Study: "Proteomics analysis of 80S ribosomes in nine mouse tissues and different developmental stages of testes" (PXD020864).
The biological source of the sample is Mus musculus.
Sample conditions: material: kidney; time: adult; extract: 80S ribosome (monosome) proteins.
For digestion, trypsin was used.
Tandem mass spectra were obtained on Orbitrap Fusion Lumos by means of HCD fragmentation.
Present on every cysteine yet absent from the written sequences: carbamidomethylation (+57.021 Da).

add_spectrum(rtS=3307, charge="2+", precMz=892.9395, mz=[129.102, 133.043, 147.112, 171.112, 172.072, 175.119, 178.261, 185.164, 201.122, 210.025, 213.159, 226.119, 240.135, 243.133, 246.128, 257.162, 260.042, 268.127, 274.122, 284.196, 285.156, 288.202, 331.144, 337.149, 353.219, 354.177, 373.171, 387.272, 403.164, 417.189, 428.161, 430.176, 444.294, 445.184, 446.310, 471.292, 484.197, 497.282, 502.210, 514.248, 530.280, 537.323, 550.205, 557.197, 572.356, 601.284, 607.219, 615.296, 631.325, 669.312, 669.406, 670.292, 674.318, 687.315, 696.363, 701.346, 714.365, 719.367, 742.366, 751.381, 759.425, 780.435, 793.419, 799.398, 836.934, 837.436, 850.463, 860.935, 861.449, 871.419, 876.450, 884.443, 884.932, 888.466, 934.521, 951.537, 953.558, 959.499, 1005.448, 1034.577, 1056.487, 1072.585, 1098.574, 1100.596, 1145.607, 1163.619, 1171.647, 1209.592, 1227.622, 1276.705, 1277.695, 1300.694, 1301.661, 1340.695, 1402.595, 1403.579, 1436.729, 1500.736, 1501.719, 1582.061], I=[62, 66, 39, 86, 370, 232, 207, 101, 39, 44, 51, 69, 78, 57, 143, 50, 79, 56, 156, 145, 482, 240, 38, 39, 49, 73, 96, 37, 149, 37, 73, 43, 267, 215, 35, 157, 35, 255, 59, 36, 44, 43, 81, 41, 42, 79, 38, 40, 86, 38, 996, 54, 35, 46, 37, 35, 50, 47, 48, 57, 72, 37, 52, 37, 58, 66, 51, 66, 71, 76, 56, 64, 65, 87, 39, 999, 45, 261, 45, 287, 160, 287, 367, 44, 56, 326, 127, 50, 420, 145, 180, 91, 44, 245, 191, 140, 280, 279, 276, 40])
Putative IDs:
- NGICLEM(+15.99)GPQPQGVLR (confident)
PTMs: oxidation on M7 | Formula: C74H125N23O24S2 | Theoretical neutral mass: 1783.8709 Da | Precursor error: -3.6 ppm | Matched intensity: 61% | Backbone bonds with an ion: 12 of 15 | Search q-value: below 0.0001 | Protein: N-acyl-aromatic-L-amino acid amidohydrolase (carboxylate-forming) (Acy3, Q91XE4) | Organism: Mus musculus | Observed mass: 1783.864 Da | Order not shown by the fragments: N1-G2, G8-Q10
Annotated peaks:
mz,ion
133.043,immonium C(cam)
171.112,internal GI
172.072,b2
175.119,y1
185.164,internal VL-CO
213.159,internal VL
226.119,internal PQ
243.133,internal LE
246.128,internal IC-CO
257.162,a3
268.127,b3-NH3
274.122,internal IC
285.156,b3
288.202,y2
331.144,internal GIC
354.177,internal QPQ
387.272,y3
403.164,internal CLE
417.189,a4
428.161,b4-NH3
430.176,internal M(+15.99)GPQ
444.294,y4
445.184,b4
550.205,internal CLEM(+15.99)
572.356,y5
669.406,y6
670.292,b6-NH3
687.315,b6
780.435,y7-NH3
934.521,y9-NH3
951.537,y9
1034.577,y10-CH4SO
1098.574,y10
1163.619,y11-CH4SO
1227.622,y11
1276.705,y12-CH4SO
1340.695,y12
1436.729,y13-CH4SO
1500.736,y13